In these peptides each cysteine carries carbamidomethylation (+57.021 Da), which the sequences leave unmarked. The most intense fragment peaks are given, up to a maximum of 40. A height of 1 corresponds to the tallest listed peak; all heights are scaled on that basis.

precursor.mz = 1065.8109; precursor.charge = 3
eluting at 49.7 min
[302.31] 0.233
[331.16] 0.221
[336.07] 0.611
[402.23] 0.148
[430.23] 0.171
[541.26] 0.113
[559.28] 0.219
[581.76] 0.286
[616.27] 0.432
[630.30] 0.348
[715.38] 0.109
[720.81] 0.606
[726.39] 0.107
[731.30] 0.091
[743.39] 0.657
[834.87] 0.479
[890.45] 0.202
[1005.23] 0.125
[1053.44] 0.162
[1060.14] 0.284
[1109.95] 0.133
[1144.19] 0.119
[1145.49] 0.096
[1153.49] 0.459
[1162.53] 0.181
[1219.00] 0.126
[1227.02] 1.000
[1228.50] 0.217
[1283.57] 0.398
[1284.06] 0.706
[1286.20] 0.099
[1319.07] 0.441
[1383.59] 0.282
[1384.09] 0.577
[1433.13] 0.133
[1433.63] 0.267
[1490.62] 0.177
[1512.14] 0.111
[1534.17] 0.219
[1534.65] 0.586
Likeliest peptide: KSDVEAIFSNSSFDLDYDFQRDYYDR
P(correct): 0.99
Modified residues: none
Molecular formula: C142H199N35O50
Monoisotopic mass: 3194.4105 Da
Error: +0.1 ppm
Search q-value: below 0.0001
Taxon: Homo sapiens
Observed mass: 3194.411 Da
Fragment matches:
  616.27 y4
  731.30 y5
  1162.53 y8
  581.76 y8^2
  720.81 y10^2
  834.87 y12^2
  1109.95 y17^2
  1153.49 y18^2
  1227.02 y19^2
  1283.57 y20^2
  1319.07 y21^2
  1383.59 y22^2
  1433.13 y23^2
  1490.62 y24^2
  1534.17 y25^2
  331.16 b3
  430.23 b4
  559.28 b5
  630.30 b6
  743.39 b7
  890.45 b8
  1145.49 y8-NH3
  541.26 b5-H2O
  402.23 a4
  1060.14 parent-NH3^3
  1384.09 y22^2 iso1
  1433.63 y23^2 iso1
  1534.65 y25^2 iso1

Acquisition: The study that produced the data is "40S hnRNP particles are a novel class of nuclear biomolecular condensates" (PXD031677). Biological source: Homo sapiens. Proteins were proteolysed with trypsin.